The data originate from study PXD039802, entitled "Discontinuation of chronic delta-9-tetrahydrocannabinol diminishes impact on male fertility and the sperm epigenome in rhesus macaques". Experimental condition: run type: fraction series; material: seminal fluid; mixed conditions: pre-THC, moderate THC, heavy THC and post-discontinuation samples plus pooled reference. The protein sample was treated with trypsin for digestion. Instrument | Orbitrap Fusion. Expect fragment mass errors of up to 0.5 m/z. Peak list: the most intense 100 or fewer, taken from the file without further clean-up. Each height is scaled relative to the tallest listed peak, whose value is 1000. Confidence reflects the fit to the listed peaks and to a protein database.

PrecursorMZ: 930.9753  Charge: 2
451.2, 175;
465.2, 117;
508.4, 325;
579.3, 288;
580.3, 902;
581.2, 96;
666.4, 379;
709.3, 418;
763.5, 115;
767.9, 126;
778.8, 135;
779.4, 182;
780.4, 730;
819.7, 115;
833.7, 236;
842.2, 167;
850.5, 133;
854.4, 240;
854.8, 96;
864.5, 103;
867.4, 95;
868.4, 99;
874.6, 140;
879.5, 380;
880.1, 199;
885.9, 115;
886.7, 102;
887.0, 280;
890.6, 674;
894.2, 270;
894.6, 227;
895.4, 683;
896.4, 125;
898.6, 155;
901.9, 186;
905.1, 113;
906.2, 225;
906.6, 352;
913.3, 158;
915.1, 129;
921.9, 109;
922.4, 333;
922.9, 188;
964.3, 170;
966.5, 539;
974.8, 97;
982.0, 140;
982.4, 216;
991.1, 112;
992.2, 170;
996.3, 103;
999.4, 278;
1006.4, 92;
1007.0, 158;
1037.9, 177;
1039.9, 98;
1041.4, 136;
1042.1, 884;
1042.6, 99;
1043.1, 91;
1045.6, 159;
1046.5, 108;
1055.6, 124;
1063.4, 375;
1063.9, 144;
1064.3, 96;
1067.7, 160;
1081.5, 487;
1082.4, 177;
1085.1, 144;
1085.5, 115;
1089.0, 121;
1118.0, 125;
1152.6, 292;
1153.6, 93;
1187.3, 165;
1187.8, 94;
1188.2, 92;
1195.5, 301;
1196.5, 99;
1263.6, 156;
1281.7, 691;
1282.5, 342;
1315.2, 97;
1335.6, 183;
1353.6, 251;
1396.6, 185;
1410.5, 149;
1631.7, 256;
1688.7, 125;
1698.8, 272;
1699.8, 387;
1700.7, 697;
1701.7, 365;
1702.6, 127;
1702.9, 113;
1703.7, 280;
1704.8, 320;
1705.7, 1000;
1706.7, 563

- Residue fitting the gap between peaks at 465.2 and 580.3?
  Peak-to-peak difference 115.1; matches aspartate (D), residue mass 115.0.

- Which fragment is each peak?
  451.2 = y1; 508.4 = y2; 579.3 = y3; 666.4 = y4; 780.4 = y5; 879.5 = y6; 966.5 = y7; 1152.6 = y8; 1281.7 = y9; 1396.6 = y10; 465.2 = b1; 580.3 = b2; 709.3 = b3; 895.4 = b4; 982.4 = b5; 1081.5 = b6; 1195.5 = b7; 1353.6 = b9; 1410.5 = b10; 964.3 = b5-H2O; 1063.4 = b6-H2O; 1335.6 = b9-H2O; 867.4 = a4; 922.4 = parent-H2O^2; 581.2 = b2 iso1; 896.4 = b4 iso1; 1082.4 = b6 iso1; 1153.6 = y8 iso1; 1196.5 = b7 iso1

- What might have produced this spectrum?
  1) (+304.21)-C(+57.02)DEWSVNSAGK(+304.21)	99%

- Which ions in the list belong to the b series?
  b1, b2, b3, b4, b5, b6, b7, b9 and b10.

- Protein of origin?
  Serotransferrin (TF, F7DHR8), residues 374 to 384 (shared; other genes: 1).

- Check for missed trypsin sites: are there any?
  No missed cleavages.

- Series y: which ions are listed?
  y1, y2, y3, y4, y5, y6, y7, y8, y9 and y10.